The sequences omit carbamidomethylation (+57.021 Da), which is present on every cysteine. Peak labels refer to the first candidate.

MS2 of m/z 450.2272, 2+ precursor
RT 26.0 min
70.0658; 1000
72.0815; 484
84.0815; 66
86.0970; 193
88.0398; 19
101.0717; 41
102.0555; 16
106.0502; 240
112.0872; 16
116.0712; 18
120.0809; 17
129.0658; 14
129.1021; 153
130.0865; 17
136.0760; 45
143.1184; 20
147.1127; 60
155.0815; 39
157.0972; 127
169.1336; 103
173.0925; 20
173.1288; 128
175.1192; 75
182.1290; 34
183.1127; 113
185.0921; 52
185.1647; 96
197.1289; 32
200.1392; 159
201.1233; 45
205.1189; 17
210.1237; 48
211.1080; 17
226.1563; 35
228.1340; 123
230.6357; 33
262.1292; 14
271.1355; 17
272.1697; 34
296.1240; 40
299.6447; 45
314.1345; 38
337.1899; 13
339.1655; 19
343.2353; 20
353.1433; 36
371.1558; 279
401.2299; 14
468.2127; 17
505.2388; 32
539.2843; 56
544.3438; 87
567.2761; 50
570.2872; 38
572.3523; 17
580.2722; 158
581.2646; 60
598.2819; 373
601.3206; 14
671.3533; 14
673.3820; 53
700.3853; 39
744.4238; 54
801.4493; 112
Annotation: 106.0502 (y1 +S); 205.1189 (y2 +V); 228.1340 (b2 +QV); 598.2819 (b6); 88.0398 (y1-H2O); 210.1237 (b2-H2O); 211.1080 (b2-NH3); 580.2722 (b6-H2O); 581.2646 (b6-NH3); 101.0717 (a1); 200.1392 (a2); 570.2872 (a6); 155.0815 (internal GP); 157.0972 (internal PS-CO); 169.1336 (internal VP-CO); 185.0921 (internal PS); 197.1289 (internal VP); 296.1240 (internal PSE-H2O); 314.1345 (internal PSE); 371.1558 (internal PSEG); 567.2761 (internal PSEGPV); 70.0658 (imm P); 72.0815 (imm V); 102.0555 (imm E)
Best match: QVPSEGPVS
Probability correct: 95%
Close rivals: n/a
Calculated mass: 898.4396 Da | Precursor mass error: +0.3 ppm | Backbone bonds with an ion: 4 of 8 | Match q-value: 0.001 | Protein: ATP-dependent Clp protease proteolytic subunit (clpP, Q0RPH3) | Taxon: Frankia alni | Measured neutral mass: 898.440 Da | Order not fixed by the main ion series: Q1-V2, P3-G6

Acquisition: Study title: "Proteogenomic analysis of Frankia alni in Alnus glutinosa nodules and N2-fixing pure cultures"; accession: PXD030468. Sample organism: Frankia alni. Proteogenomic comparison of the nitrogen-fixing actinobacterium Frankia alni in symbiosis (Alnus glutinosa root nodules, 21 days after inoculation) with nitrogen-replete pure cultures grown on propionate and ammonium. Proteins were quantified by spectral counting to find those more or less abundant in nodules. Conditions of this sample: strain: ACN14a. Proteins were subjected to digestion with trypsin. The spectra were recorded on Q Exactive HF.